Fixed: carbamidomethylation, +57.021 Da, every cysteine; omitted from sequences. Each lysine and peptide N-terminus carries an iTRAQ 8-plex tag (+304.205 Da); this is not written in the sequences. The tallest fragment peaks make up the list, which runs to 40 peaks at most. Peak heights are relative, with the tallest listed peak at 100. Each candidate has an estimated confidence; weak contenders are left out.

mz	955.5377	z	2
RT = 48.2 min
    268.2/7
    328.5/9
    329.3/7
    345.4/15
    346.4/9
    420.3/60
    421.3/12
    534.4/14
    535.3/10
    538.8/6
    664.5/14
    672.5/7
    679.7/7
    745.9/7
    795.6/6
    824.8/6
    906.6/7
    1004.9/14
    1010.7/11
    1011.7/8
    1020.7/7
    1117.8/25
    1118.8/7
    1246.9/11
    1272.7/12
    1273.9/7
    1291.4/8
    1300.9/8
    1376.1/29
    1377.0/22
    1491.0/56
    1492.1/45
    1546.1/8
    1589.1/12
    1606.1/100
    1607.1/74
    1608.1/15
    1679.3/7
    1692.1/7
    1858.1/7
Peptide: N(deam)DEELNKLLGR (99%)
PTMs: deamidation on N1
Elemental formula: C68[13C]14H140N22[15N]2O27
Calculated monoisotopic mass: 1909.0730 Da
Precursor error: -6.4 ppm
Intensity explained: 50%
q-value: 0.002
Measured neutral mass: 1909.061 Da
Residues whose order the peaks leave open: K7-L8, G10-R11
Fragment annotation: {"328.5": "y3-NH3", "345.4": "y3", "420.3": "b1", "421.3": "b1 isotope", "664.5": "b3", "679.7": "y9-H2O 2+", "745.9": "y10 2+", "906.6": "b5", "1004.9": "y6", "1020.7": "b6", "1117.8": "y7", "1118.8": "y7 isotope", "1246.9": "y8", "1376.1": "y9", "1377.0": "y9 isotope", "1491.0": "y10", "1492.1": "y10 isotope", "1679.3": "b9"}

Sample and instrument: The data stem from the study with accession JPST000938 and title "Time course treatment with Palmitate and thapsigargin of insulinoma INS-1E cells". The material is from Rattus rattus. Experimental condition: material: INS-1E insulinoma cells; strain: INS-1E. Proteins were digested with trypsin. The spectra come from LTQ Orbitrap Velos, and fragmentation was by CID. Low-resolution MS/MS; allow 0.5 m/z on fragment masses.